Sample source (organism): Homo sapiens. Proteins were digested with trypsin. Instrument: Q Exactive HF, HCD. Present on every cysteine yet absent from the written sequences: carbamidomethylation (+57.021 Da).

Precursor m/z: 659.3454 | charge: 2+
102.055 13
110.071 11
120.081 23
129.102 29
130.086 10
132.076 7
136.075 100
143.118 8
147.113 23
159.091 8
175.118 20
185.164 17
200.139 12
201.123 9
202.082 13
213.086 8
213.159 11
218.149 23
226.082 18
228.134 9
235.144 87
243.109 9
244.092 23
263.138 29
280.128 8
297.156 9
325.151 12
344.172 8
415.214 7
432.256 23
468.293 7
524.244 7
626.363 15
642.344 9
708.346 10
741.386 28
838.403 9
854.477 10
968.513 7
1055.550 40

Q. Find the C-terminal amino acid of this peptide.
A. Lysine [K].

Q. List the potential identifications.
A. YVSNIDGTHIAK
Est. probability: 99%

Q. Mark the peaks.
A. [(110.071, "Imm-H"), (129.102, "y1-H2O"), (130.086, "y1-NH3"), (136.075, "Imm-Y"), (147.113, "y1"), (200.139, "y2-H2O"), (201.123, "y2-NH3"), (202.082, "internal SN"), (218.149, "y2"), (228.134, "internal NI"), (235.144, "a2"), (263.138, "b2"), (468.293, "y4"), (626.363, "y6"), (741.386, "y7"), (854.477, "y8"), (968.513, "y9"), (1055.550, "y10")]

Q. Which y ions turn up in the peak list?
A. y1, y2, y4, y6, y7, y8, y9 and y10.

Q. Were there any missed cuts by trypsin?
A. Count: 0.